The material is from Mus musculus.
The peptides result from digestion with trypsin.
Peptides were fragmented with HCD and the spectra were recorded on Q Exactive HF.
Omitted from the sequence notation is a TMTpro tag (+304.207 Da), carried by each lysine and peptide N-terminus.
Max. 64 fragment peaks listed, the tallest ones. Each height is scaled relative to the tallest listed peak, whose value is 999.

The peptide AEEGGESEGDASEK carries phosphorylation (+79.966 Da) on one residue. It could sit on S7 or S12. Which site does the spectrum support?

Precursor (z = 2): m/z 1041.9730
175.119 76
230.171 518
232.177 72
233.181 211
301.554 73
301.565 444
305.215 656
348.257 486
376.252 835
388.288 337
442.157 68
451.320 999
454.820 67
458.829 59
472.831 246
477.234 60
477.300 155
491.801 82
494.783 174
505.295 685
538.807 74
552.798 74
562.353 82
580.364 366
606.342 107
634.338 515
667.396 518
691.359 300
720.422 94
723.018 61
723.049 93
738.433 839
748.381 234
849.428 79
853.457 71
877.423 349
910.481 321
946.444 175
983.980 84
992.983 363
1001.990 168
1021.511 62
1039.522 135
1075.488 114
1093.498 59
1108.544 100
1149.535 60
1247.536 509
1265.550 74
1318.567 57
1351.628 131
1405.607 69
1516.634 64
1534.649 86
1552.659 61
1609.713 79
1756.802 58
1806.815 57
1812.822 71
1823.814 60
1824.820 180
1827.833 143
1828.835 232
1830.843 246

AEEGGES[+79.9663]EGDASEK, with S7 as the site. y3 at 667.396, y4 at 738.433 and y6 at 910.481 can be matched with the modification on S7, but not with it on S12.

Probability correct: 99%
Labelled peaks:
- whole tag, 305.215
- a1, 348.257
- b1, 376.252
- y1, 451.320
- a2, 477.300
- b2, 505.295
- y2-H2O, 562.353
- y2, 580.364
- a3, 606.342
- b3, 634.338
- y3, 667.396
- b4, 691.359
- y4-H2O, 720.422
- y4, 738.433
- b5, 748.381
- a6, 849.428
- y5, 853.457
- b6, 877.423
- y6, 910.481
- b7-H3PO4, 946.444
- precursor-H3PO4^2, 992.983
- y7-H2O, 1021.511
- y7, 1039.522
- b8-H3PO4, 1075.488
- y8-H3PO4, 1108.544
- b10-H3PO4, 1247.536
- b11-H3PO4, 1318.567
- y11-H3PO4, 1351.628
- b12-H3PO4, 1405.607
- b13-H3PO4, 1534.649
- y13-H3PO4, 1609.713